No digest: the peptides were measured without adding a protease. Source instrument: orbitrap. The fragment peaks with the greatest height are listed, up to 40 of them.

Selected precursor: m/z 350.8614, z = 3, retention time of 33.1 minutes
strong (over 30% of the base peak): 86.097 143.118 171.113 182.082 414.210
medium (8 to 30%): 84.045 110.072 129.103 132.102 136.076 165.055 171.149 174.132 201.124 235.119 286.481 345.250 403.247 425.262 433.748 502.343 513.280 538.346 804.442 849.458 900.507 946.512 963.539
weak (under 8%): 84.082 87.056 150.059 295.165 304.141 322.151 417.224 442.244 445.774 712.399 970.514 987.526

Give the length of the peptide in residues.
Residues: 9.

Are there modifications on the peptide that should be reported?
Nope.

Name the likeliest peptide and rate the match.
SPHLNKNQL (99%)

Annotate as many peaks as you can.
84.045 → imm Q-NH3
84.082 → imm K-NH3
86.097 → imm L/I
87.056 → imm N
110.072 → imm H
132.102 → y1
304.141 → b3-H2O
322.151 → b3
417.224 → b4-H2O
433.748 → y7 2+
712.399 → y6-NH3
849.458 → y7-NH3
946.512 → y8-NH3
963.539 → y8

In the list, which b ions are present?
b3.

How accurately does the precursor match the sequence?
Calculated m/z 350.8612 implies an error of +0.5 ppm.